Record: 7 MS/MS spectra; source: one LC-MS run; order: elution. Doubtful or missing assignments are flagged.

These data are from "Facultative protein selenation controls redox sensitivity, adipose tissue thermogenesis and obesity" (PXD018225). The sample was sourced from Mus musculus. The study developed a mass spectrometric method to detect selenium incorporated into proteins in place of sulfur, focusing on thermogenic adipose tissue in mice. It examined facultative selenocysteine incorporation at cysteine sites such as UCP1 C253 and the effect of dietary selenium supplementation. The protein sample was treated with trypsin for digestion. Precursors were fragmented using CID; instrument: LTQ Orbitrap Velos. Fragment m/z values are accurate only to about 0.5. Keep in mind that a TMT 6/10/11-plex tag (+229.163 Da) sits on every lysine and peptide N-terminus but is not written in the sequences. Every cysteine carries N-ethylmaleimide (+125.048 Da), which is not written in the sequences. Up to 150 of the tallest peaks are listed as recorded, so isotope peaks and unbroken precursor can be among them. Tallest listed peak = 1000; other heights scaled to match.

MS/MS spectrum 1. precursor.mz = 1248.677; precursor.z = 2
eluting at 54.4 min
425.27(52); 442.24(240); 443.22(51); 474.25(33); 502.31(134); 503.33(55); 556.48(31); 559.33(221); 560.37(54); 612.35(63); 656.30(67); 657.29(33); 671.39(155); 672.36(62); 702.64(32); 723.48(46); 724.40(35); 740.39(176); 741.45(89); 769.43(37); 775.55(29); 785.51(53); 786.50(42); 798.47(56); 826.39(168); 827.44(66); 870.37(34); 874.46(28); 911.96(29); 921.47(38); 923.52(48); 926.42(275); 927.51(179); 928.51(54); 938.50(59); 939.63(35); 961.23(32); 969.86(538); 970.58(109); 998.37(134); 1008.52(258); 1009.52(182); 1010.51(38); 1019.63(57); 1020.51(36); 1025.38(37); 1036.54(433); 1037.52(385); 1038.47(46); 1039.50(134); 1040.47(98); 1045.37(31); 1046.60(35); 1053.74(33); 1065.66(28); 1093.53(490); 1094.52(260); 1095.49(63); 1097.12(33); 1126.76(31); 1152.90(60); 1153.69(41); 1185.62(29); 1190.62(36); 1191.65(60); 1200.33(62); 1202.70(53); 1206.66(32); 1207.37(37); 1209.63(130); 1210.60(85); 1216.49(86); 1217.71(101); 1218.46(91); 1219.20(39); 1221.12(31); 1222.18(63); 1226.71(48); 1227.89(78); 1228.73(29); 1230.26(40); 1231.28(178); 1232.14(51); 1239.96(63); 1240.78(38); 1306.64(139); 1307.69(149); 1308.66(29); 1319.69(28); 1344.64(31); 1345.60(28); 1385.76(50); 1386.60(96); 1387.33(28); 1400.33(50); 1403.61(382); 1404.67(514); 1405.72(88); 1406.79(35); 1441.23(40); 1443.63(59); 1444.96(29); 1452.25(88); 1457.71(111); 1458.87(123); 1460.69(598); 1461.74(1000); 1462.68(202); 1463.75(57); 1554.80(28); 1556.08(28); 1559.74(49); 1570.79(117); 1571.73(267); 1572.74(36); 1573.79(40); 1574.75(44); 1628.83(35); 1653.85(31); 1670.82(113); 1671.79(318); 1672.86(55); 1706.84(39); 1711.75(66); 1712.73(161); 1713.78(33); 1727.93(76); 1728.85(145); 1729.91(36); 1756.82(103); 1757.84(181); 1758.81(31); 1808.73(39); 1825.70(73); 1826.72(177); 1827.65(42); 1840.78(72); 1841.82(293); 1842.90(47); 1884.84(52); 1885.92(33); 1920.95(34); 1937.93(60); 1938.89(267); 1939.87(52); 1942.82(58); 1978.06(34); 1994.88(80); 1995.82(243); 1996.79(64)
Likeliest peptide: GSQGPP[Oxidation]GPIGPPGLIGEQGIP[Oxidation]GPR
Certainty: 0.65
Matched peaks: y4-NH3 425.27, y4 442.24, y4+i 443.22, a3 474.25, b3 502.31, b3+i 503.33, b4 559.33, b4+i 560.37, y6 612.35, b5 656.30, b5+i 657.29, y7 740.39, y7+i 741.45, b6 769.43, a7 798.47, b7 826.39, b7+i 827.44, b8 923.52, y9 926.42, y9+i 927.51, y20^2 969.86, a9 1008.52, b9 1036.54, y10 1039.50, y10+i 1040.47, b10 1093.53, b10+i 1094.52, b11 1190.62, y12-H2O 1191.65, y12 1209.63, y12+i 1210.60, y13 1306.64, b13 1344.64, b13+i 1345.60, y14-H2O 1385.76, y14 1403.61, b14 1457.71, b14+i 1458.87, y15 1460.69, b15 1570.79, y16 1573.79, y16+i 1574.75, y17-NH3 1653.85, y17 1670.82, y18 1727.93, b17 1756.82, y20-NH3 1920.95, y20 1937.93, y21-NH3 1978.06

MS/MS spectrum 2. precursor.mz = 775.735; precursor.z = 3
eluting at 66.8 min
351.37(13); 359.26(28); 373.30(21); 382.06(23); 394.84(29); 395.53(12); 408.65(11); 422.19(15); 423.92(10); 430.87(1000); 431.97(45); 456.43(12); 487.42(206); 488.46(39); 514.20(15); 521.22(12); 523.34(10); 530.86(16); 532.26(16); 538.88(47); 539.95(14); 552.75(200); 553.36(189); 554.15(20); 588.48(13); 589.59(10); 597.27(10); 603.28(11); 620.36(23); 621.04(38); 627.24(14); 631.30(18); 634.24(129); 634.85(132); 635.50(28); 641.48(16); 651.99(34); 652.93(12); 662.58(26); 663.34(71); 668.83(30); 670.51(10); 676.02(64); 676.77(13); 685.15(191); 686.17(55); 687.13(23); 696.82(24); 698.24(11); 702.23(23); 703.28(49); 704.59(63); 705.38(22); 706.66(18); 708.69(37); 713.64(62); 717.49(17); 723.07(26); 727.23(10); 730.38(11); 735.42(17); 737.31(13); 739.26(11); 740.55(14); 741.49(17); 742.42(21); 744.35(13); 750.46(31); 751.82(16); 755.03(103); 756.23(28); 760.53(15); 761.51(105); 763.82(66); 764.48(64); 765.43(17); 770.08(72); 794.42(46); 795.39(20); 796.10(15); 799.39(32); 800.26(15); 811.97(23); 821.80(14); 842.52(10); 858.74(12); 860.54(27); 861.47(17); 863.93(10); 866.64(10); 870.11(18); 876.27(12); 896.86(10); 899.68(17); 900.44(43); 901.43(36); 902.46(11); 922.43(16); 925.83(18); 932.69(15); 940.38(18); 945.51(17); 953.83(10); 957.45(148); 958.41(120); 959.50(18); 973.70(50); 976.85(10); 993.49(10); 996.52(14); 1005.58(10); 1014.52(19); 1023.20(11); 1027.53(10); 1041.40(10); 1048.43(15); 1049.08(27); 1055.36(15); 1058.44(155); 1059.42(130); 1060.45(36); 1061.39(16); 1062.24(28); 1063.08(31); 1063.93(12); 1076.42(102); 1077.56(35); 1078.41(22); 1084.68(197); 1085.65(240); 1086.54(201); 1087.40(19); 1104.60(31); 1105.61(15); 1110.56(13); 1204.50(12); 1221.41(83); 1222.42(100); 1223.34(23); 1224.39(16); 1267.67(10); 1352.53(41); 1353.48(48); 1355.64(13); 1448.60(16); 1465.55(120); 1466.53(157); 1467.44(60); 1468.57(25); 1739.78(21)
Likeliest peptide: KGTDIMYTGTLD[Dehydrated]CWR
Certainty: 0.65
Not ruled out: KGTDIMYTGT[Dehydrated]LDCWR, probability 0.10
The doubt is over which residue is modified.
Matched peaks, assuming the first: b3^2 373.30, b4^2 430.87, b5^2 487.42, b6^2 552.75, b7^2 634.85, b8^2 685.15, b10-H2O^2 755.03, b10^2 763.82, y5 799.39, y5+i 800.26, b4 860.54, b4+i 861.47, y6 900.44, y7 957.45, y8 1058.44, y8+i 1059.42, b14^2 1076.42, b6 1104.60, b6+i 1105.61, y9 1221.41, y10 1352.53, y11 1465.55

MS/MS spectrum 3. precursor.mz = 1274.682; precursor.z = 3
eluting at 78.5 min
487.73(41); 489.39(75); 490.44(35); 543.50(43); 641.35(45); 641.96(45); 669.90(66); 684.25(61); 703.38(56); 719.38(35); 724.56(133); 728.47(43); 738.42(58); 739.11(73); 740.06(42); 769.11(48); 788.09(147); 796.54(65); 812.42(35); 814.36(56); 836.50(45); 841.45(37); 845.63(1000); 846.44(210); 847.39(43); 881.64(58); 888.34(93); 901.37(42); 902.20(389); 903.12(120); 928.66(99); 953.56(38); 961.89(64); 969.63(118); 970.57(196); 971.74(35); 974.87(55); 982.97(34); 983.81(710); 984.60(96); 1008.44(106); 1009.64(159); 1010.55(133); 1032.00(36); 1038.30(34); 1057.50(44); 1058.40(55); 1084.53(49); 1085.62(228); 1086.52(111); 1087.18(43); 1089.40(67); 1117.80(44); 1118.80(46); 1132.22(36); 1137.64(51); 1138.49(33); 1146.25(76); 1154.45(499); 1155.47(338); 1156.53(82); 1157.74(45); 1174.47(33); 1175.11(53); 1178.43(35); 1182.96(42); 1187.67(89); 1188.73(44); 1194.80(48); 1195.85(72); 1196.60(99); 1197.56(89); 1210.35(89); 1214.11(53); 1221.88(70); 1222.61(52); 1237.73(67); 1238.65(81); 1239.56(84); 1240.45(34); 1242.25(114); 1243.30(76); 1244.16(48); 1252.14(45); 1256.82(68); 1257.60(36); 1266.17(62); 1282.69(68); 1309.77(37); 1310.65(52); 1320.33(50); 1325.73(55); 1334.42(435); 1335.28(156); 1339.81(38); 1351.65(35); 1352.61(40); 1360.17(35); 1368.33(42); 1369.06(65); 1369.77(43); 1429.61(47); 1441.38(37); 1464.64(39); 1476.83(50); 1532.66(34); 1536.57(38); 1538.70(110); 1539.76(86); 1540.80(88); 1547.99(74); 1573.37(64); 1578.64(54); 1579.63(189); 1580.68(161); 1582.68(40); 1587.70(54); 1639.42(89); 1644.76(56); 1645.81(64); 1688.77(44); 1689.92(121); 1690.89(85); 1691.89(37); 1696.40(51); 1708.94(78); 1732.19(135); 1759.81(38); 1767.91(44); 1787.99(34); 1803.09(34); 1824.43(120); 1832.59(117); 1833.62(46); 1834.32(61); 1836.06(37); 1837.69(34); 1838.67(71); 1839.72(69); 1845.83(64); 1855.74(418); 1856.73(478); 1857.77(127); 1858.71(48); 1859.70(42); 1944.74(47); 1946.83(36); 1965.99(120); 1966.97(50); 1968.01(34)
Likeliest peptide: SIGIQKPVGHVDIYPN[Deamidated]GGTFQPGCNIGEAIR
Certainty: 0.75
Not ruled out: SIGIQKPVGHVDIYPNGGTFQPGCN[Deamidated]IGEAIR, probability 0.10; SIGIQKPVGHVDIYPNGGTFQPGCNIGEAIR selected as M+1, probability 0.10
Matched peaks, assuming the first: b5 728.47, b11^2 788.09, b12^2 845.63, b13^2 902.20, y17^2 928.66, b14^2 983.81, y9 1057.50, b6 1085.62, b6+i 1086.52, y10 1154.45, y10+i 1155.47, b21^2 1334.42, y25^2 1369.06, y12 1429.61, y26-H2O^2 1538.70, b25^2 1582.68, y14 1587.70, b26^2 1639.42, y15 1644.76, y15+i 1645.81, b12 1689.92, b12+i 1690.89, b28^2 1732.19, b29^2 1767.91, b13 1803.09, b30^2 1824.43, b14 1965.99, b14+i 1966.97

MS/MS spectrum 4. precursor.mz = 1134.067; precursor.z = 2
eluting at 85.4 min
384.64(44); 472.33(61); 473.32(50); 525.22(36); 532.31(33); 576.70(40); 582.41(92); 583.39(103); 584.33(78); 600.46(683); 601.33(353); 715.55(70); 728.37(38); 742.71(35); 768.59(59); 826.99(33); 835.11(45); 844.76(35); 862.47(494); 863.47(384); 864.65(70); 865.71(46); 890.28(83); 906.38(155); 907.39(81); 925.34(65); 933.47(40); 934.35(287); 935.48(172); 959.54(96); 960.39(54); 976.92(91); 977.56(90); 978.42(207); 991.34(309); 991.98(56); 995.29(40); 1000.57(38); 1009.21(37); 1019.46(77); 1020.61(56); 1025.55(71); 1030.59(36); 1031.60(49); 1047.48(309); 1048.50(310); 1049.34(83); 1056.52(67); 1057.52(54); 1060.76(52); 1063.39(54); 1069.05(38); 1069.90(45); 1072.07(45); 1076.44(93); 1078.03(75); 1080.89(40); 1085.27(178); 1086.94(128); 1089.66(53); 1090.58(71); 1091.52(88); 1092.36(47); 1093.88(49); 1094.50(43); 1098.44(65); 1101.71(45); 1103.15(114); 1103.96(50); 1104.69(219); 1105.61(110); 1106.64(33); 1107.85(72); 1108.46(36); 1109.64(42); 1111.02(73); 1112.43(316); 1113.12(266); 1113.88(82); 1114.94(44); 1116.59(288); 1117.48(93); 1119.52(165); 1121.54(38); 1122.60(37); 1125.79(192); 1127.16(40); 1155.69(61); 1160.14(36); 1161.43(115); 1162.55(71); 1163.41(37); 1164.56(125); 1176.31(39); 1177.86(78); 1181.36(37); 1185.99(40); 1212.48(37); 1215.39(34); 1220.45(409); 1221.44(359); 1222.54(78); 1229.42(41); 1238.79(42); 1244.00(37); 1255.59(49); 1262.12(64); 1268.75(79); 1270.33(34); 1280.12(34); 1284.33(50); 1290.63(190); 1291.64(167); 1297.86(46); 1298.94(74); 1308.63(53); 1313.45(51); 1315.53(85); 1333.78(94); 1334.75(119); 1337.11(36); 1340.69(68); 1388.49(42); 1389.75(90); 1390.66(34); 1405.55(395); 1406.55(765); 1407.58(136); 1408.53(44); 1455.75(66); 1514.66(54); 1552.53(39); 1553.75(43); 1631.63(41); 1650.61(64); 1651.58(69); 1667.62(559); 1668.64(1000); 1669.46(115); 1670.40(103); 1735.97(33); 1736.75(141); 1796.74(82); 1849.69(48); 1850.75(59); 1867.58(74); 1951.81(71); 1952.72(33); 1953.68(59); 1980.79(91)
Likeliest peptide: STNGD[Dehydrated]TFLGGEDFDQALLR
Certainty: 0.30
Not ruled out: S[Dehydrated]TNGDTFLGGEDFDQALLR, probability 0.25; ST[Dehydrated]NGDTFLGGEDFDQALLR, probability 0.20; STNGDT[Dehydrated]FLGGEDFDQALLR, probability 0.15
The doubt is over which residue is modified.
Matched peaks, assuming the first: y4 472.33, b3 532.31, y10^2 or y5-H2O 582.41, y5-NH3 583.39, y5 600.46, y5+i 601.33, y6 715.55, y7 862.47, a7 906.38, b7 934.35, b7+i 935.48, y8-H2O 959.54, y8 977.56, a8 1019.46, b8-NH3 1030.59, b8 1047.48, a9 1076.44, b9 1104.69, b9+i 1105.61, b10 1161.43, b10+i 1162.55, y11 1220.45, y11+i 1221.44, b11 1290.63, b11+i 1291.64, y12-H2O 1315.53, y12 1333.78, b12-NH3 1388.49, b12 1405.55, b13 1552.53, b14-NH3 1650.61, b14-NH3+i 1651.58, b14 1667.62

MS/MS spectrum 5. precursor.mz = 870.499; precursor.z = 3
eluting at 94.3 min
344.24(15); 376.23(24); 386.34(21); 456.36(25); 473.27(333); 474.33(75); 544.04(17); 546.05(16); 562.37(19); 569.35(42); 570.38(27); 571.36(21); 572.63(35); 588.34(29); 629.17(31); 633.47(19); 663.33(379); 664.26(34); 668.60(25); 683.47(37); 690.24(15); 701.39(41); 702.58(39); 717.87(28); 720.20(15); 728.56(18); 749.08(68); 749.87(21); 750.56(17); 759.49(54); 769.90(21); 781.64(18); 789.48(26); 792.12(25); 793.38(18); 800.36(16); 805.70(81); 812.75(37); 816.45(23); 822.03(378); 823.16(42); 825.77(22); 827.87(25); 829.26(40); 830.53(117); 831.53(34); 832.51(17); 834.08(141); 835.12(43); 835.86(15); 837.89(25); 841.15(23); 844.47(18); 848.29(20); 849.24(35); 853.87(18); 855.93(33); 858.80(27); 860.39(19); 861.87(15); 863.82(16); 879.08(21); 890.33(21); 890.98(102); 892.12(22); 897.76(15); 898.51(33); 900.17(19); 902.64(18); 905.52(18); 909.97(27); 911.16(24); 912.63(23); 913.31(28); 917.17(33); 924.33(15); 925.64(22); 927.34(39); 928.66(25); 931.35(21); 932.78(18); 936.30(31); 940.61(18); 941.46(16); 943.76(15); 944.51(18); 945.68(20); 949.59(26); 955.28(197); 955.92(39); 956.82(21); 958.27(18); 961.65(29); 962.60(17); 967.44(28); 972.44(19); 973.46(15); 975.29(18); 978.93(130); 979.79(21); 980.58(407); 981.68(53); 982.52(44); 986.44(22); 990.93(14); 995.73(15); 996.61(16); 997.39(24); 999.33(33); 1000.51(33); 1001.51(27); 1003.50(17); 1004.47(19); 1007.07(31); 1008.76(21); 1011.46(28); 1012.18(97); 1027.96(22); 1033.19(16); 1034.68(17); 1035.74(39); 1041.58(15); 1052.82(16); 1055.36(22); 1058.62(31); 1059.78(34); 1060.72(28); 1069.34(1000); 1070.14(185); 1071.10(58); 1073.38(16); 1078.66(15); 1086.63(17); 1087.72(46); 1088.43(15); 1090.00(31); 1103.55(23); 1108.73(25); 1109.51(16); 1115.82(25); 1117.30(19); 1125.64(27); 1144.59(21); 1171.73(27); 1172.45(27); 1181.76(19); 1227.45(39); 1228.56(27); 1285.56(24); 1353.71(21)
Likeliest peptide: RPFTQNLGLE[Dehydrated]ELGIELDPK
Certainty: 0.40
Not ruled out: RPFTQNLGLEE[Dehydrated]LGIELDPK, probability 0.40; RPFT[Dehydrated]QNLGLEELGIELDPK, probability 0.10
The doubt is over which residue is modified.
Matched peaks, assuming the first: y1 376.23, b1 386.34, y2 473.27, y2+i 474.33, y3 588.34, y4 701.39, b12^2 805.70, y5 830.53, y5+i 831.53, b13^2 834.08, b14^2 890.98, b15^2 955.28, y7 1000.51, b17^2 1069.34, y10 1353.71

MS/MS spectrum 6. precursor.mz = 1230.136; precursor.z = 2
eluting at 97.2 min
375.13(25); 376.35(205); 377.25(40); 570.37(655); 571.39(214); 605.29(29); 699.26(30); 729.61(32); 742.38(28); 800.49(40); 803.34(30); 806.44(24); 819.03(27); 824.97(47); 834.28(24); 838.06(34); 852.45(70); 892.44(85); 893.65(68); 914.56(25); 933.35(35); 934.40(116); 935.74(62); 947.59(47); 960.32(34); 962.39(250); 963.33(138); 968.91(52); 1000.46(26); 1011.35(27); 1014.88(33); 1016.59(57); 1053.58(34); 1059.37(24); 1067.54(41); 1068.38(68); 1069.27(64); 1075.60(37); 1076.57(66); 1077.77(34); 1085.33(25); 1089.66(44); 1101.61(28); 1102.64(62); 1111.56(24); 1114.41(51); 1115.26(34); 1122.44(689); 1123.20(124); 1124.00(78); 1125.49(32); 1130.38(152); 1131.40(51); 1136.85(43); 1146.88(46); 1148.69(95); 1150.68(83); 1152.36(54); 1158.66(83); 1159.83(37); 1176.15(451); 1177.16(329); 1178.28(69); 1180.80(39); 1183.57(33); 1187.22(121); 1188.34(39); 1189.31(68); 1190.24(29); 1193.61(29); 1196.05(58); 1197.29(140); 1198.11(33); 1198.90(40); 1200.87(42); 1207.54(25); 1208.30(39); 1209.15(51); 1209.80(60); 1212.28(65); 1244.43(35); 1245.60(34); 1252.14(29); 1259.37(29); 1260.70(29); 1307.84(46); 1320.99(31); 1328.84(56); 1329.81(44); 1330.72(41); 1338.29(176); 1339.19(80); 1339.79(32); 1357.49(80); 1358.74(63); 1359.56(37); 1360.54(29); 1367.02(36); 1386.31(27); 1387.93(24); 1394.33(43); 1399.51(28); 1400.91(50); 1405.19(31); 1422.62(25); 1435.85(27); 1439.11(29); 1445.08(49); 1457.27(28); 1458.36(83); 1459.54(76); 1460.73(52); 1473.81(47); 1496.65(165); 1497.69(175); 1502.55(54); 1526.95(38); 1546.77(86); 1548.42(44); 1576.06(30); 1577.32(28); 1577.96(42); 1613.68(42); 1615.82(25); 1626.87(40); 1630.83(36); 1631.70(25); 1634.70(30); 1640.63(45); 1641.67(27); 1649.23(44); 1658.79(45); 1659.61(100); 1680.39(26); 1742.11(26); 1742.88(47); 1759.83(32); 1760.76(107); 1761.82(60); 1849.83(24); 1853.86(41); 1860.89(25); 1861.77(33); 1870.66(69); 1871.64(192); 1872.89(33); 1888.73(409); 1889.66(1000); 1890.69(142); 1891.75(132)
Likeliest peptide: FCCEPAGGLTSLTEPPK selected as M+1
Certainty: 0.99
Elemental formula: C104[13C]8H174N22[15N]2O33S2; Matched intensity: 30%; Residues whose order the peaks leave open: F1-C2, C3-E4, S11-L12
Matched peaks: y1 376.35, y3 570.37, y3+i 571.39, b2 605.29, y4 699.26, y5 800.49, a4 934.40, b4 962.39, b4+i 963.33, y7 1000.46, b5 1059.37, y8 1101.61, b6 1130.38, b6+i 1131.40, b7 1187.22, b7+i 1188.34, b8 1244.43, b8+i 1245.60, b9 1357.49, b10 1458.36, b10+i 1459.54, y13 1496.65, y13+i 1497.69, b12-H2O 1640.63, b12-H2O+i 1641.67, b12 1658.79, b13 1759.83, y15 1853.86, b14-H2O 1870.66, b14 1888.73

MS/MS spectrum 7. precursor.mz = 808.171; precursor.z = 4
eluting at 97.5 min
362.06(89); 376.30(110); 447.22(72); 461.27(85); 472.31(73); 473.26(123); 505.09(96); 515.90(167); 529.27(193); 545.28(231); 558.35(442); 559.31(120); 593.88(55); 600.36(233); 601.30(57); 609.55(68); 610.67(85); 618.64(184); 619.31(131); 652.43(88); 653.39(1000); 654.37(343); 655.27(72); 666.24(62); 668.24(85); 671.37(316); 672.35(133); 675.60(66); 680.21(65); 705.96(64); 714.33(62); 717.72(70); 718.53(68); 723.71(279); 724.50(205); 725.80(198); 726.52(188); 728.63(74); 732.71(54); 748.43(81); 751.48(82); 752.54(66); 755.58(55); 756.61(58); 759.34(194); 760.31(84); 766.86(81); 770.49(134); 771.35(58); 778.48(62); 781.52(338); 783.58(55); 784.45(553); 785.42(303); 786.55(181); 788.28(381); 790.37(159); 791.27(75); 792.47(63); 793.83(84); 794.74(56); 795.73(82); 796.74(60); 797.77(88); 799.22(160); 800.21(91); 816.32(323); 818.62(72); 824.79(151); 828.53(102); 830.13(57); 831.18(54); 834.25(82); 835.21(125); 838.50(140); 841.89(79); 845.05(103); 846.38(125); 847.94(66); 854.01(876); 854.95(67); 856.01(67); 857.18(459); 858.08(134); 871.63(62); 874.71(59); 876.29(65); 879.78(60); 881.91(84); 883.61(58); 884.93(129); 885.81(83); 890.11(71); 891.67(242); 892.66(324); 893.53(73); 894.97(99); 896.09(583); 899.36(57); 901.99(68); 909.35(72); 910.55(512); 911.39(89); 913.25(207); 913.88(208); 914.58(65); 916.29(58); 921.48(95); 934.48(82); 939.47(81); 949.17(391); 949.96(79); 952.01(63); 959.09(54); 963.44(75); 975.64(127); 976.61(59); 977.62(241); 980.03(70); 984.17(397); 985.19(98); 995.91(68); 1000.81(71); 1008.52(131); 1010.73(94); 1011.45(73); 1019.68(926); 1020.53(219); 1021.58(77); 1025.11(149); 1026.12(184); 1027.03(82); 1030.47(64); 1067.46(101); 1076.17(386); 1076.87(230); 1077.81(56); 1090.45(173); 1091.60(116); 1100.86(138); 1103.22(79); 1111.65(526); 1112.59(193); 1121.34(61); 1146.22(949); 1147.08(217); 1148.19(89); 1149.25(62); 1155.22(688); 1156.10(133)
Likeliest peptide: LSDVDRDGMLDDEEFALASHLIE[Dehydrated]AK
Certainty: 0.85
Elemental formula: C135[13C]8H227N33[15N]2O47S; Matched intensity: 38%; Residues whose order the peaks leave open: L1-D3, V4-D5, R6-D7, G8-D11
Matched peaks: y1 376.30, y2 447.22, b7^2 515.90, b3 545.28, y3 558.35, y3+i 559.31, y4 671.37, y4+i 672.35, b5 759.34, b5+i 760.31, y12^2 770.49, b12^2 781.52, y5 784.45, y5+i 785.42, b20^3 816.32, y13^2 835.21, b21^3 854.01, y14^2 892.66, y22^3 896.09, b14^2 910.55, y6 921.48, b15^2 984.17, y7 1008.52, b16^2 1019.68, b7 1030.47, b17^2 1076.17, y18^2 1100.86, b18^2 1111.65, b19^2 1155.22